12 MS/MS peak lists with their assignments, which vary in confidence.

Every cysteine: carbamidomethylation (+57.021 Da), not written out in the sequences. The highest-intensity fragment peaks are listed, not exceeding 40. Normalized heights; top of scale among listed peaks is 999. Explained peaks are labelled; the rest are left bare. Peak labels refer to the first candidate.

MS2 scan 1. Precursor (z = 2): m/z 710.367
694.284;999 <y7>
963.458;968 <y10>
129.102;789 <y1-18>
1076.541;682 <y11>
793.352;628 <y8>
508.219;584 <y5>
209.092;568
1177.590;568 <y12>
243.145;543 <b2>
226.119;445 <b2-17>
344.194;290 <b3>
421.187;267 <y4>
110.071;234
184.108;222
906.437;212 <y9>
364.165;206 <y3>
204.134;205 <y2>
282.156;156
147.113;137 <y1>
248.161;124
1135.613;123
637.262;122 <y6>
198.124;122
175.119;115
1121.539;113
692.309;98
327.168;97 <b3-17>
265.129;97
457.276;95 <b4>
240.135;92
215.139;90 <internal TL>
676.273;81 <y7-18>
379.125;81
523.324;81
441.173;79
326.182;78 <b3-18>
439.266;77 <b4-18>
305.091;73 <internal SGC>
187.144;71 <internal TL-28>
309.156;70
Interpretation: NKTLGLVGESGCGK
Confidence: 0.99
Also possible: none
Molecular formula: C58H102N18O21S | Calculated monoisotopic mass: 1418.7188 Da | Intensity explained: 78%

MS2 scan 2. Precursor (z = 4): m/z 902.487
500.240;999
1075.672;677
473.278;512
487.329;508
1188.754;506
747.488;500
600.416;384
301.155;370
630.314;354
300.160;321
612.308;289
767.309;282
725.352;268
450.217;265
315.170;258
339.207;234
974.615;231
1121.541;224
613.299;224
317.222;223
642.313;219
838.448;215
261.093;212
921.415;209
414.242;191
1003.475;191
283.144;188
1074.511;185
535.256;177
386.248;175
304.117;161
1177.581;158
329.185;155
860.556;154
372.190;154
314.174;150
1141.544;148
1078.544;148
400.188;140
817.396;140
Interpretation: no reliable match

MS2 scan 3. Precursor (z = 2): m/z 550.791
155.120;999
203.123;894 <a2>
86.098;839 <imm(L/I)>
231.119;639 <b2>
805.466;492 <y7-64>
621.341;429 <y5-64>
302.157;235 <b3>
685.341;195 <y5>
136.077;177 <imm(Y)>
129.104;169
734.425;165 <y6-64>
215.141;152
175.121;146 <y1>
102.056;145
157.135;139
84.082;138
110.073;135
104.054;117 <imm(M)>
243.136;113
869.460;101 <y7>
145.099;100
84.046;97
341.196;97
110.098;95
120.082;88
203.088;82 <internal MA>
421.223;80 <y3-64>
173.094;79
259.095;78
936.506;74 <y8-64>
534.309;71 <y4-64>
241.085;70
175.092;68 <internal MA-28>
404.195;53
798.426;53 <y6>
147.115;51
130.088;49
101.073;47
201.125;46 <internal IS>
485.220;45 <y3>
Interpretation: VMAISLYM(+15.99)R with an M+1 precursor
Confidence: 0.99
Also possible: none
Molecular formula: C48H82N12O13S2 | Calculated monoisotopic mass: 1098.5566 Da | Intensity explained: 63%

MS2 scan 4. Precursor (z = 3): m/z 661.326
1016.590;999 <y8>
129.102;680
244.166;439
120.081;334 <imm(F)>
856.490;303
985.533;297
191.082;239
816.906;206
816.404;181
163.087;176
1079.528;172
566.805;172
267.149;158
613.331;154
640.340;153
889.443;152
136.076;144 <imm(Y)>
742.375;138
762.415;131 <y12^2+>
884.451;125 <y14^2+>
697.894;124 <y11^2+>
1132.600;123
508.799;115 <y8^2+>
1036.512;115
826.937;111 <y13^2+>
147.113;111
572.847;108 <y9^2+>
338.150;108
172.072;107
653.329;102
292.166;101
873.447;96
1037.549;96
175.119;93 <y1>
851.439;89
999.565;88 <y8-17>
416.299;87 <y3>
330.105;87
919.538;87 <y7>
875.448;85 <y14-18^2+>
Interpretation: (+42.01)-GNDEESYKPFENLLKR with an M+1 precursor
Confidence: 0.75
Also possible: (+42.01)-GN(+0.98)DEESYKPFENLLKR (confidence 0.15)
A deamidated peptide is hard to tell from a heavier isotope of the unmodified one.

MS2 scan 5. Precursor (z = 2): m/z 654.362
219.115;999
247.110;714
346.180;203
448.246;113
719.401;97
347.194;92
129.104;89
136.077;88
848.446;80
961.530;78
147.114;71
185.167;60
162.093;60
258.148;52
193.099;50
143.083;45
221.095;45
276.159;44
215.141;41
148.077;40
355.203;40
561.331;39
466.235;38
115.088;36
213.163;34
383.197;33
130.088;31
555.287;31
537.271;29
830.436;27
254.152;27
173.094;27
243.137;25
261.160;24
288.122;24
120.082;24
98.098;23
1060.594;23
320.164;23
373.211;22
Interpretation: not identified

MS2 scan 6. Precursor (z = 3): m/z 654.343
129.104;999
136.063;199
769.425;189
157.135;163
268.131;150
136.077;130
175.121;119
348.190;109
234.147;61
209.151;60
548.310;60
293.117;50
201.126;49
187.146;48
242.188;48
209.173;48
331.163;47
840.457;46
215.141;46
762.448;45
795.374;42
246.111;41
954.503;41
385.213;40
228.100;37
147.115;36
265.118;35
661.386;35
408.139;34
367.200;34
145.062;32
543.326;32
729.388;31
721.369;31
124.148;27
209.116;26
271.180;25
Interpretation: no confident match

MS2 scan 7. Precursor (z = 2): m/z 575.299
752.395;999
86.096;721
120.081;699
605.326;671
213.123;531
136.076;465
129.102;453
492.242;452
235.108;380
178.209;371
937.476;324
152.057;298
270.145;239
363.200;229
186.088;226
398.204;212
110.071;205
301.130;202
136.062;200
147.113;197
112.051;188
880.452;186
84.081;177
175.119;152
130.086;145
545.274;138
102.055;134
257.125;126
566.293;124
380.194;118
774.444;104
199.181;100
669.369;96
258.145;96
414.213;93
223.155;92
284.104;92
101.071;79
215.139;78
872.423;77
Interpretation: no confident match

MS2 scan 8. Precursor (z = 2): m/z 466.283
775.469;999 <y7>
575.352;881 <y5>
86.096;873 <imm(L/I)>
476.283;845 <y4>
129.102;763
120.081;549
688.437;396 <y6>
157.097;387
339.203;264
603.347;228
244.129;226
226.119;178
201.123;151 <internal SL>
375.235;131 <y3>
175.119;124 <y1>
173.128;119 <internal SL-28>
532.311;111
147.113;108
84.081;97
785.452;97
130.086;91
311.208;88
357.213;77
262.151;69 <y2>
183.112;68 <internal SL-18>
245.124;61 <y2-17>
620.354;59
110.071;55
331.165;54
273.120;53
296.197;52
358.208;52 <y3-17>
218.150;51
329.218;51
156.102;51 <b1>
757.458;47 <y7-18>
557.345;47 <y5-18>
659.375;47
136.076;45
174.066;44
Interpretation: (+42.01)-LSLVTLSR with an M+1 precursor
Confidence: 0.90
Also possible: none
Molecular formula: C41H75N11O13 | Calculated monoisotopic mass: 929.5546 Da | Intensity explained: 57%

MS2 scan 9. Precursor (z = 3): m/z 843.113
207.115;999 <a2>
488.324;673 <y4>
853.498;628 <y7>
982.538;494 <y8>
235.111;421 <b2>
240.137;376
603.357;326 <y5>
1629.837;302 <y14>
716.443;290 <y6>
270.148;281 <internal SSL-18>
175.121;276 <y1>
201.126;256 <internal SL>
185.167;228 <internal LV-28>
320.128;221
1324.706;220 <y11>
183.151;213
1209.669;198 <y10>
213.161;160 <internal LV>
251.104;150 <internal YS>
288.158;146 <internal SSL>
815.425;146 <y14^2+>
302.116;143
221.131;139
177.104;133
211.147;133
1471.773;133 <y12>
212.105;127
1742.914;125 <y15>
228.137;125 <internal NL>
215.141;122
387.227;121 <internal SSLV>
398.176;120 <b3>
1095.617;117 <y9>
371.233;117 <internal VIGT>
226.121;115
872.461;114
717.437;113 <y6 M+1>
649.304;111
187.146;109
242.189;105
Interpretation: SFYSSLVIGTFN(+0.98)NLEHIDSLIR with an M+1 precursor
Confidence: 0.95
Also possible: SFYSSLVIGTFNN(+0.98)LEHIDSLIR with an M+1 precursor (confidence 0.05)
Too few site-determining ions to place the modification firmly.
Molecular formula: C115H176N28O36 | Calculated monoisotopic mass: 2525.2802 Da | Intensity explained: 77%

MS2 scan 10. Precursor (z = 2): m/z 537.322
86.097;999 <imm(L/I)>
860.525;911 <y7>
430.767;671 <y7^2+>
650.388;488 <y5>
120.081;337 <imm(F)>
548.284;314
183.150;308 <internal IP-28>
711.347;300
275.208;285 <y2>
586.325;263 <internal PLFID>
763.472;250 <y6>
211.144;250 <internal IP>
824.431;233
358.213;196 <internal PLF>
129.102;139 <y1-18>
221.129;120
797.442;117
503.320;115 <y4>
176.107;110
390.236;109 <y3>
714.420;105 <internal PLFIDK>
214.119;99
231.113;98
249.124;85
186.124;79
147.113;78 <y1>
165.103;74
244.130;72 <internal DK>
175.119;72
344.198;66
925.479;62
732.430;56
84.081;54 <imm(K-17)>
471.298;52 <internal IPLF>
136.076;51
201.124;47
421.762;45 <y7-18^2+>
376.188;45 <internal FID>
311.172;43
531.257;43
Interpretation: (+42.01)-GIPLFIDKK with an M+1 precursor
Confidence: 0.90
Also possible: none
Molecular formula: C52H85N11O13 | Calculated monoisotopic mass: 1071.6328 Da | Intensity explained: 74%

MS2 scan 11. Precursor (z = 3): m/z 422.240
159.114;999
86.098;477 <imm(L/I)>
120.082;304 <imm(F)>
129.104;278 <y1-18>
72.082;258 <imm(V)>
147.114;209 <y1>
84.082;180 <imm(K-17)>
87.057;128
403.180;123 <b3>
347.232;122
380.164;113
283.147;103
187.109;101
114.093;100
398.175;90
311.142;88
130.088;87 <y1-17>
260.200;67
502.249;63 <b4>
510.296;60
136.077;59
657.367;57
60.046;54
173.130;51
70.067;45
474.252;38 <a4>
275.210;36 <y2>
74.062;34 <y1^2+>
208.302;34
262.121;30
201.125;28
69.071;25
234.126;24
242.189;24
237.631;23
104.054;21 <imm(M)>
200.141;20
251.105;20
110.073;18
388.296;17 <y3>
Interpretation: MRDVIN(+0.98)FIKK
Confidence: 0.75
Also possible: MRDVINFIKK with an M+1 precursor (confidence 0.25)
A deamidated peptide is hard to tell from a heavier isotope of the unmodified one.

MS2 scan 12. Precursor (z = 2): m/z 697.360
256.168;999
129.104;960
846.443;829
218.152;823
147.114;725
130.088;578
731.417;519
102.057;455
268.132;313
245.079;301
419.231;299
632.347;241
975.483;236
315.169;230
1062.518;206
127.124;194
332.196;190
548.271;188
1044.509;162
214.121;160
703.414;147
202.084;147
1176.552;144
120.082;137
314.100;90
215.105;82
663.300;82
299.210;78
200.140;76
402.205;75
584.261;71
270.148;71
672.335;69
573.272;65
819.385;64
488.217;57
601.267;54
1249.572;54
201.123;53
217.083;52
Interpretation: none found

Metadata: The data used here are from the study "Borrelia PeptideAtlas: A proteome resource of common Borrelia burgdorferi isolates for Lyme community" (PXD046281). Source species: Borreliella burgdorferi. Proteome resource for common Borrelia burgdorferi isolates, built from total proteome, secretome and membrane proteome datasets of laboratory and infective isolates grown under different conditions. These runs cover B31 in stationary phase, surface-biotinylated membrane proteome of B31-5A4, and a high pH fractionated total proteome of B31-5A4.